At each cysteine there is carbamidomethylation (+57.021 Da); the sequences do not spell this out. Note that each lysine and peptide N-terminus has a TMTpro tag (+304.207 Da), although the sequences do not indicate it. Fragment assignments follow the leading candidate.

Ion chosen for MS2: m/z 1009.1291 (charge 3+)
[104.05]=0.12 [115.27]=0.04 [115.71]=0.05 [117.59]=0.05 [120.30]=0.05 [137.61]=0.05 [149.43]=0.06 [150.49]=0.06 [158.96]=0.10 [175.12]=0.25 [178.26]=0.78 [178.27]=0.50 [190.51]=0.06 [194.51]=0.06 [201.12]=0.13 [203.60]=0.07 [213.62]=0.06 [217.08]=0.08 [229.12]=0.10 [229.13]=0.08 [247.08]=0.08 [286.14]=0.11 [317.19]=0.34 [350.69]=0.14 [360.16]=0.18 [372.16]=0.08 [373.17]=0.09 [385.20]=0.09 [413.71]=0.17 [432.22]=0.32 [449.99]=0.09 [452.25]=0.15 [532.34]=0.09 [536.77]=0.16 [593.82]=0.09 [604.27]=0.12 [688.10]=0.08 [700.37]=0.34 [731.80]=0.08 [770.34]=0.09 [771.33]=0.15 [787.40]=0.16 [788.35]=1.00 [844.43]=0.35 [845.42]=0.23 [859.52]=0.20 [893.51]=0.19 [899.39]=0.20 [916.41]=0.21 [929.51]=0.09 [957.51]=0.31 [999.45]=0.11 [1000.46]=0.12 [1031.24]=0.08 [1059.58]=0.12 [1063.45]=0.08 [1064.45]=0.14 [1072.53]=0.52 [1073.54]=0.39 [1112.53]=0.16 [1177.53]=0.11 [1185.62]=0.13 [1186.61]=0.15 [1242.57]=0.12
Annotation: 104.05 is Imm-M | 175.12 is y1 | 201.12 is int(ID-CO) | 217.08 is int(SE) | 229.12 is int(ID) | 229.13 is y2-NH3 | 247.08 is int(MD) | 286.14 is int(GID) | 317.19 is y3 | 360.16 is int(DLM) | 373.17 is int(SGID) | 432.22 is y4 | 452.25 is b1 | 604.27 is y6 | 700.37 is b3 | 770.34 is y8-H2O | 771.33 is y8-NH3 | 787.40 is b4 | 788.35 is y8 | 844.43 is b5 | 893.51 is b6-CH4SO | 899.39 is y9-NH3 | 916.41 is y9 | 929.51 is a6 | 957.51 is b6 | 999.45 is y10-CH4SO | 1000.46 is y10-CH4SO+i | 1063.45 is y10 | 1072.53 is b7 | 1112.53 is y11-CH4SO | 1185.62 is b8 | 1186.61 is b8+i
Rank 1: M[Oxidation]FTSGIDLMDMASELM[Oxidation]QPSGDDAAR
Match confidence: favoured
Alternative assignments: M[Oxidation]FTSGIDLMDM[Oxidation]ASELMQPSGDDAAR (outside chance); M[Oxidation]FTSGIDLM[Oxidation]DMASELMQPSGDDAAR (outside chance)
From protein: Delta(3,5)-Delta(2,4)-dienoyl-CoA isomerase, mitochondrial (Ech1, O35459); Neutral mass: 3024.365 Da

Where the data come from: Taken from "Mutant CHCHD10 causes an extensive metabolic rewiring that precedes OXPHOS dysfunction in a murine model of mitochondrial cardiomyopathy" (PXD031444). Organism: Mus musculus. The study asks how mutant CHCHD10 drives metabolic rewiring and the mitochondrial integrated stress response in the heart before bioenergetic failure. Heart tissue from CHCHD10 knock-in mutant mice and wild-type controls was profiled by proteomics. The sample: material: heart. Enzyme: trypsin. Instrument and fragmentation method: Orbitrap Fusion Lumos, HCD.